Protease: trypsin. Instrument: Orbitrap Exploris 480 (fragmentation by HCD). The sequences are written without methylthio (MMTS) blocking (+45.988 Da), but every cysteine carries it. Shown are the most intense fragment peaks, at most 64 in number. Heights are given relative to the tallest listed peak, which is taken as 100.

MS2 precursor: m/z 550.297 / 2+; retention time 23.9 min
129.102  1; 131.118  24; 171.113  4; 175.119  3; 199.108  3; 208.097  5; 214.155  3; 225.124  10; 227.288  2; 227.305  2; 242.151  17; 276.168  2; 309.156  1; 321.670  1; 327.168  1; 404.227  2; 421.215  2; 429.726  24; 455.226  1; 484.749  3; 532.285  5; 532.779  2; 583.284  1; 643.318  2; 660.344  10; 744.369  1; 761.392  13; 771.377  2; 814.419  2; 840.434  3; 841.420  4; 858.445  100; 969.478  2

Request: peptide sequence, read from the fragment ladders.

The precursor at m/z 550.297, charge 2+, has a neutral mass of 1098.579 Da.

y ladder as read from the C-terminus, with water plus a proton (19.018) as the base:
y1 175.119: +156.101 = R
y2 276.168: +101.049 = T
y3 404.227: +128.059 = Q
y4 532.285: +128.058 = Q
y5 660.344: +128.059 = Q
y6 761.392: +101.048 = T
y7 858.445: +97.053 = P
The gap from the last y ion to the whole peptide (MH+) is 241.14, which corresponds to possibly L/I + Q

These singly charged ions give only part of the sequence: {241.14}PTQQQTR.

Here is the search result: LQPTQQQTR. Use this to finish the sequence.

LQ accounts for the 241.14 gap (calc. 241.143).
The whole peptide comes to 1098.578 Da, against 1098.579 measured.

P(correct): 99%
Assigned peaks: {"175.119": "y1", "276.168": "y2", "404.227": "y3", "532.285": "y4", "660.344": "y5", "761.392": "y6", "858.445": "y7", "429.726": "y7^2", "242.151": "b2", "643.318": "y5-NH3", "321.670": "y5-H2O^2", "744.369": "y6-NH3", "840.434": "y7-H2O", "841.420": "y7-NH3", "421.215": "y7-NH3^2", "969.478": "y8-NH3", "484.749": "y8-H2O^2", "225.124": "b2-NH3", "214.155": "a2", "171.113": "internal-PT-CO", "199.108": "internal-PT", "309.156": "internal-QPT-H2O", "327.168": "internal-QPT", "455.226": "internal-QPTQ", "583.284": "internal-PTQQQ"}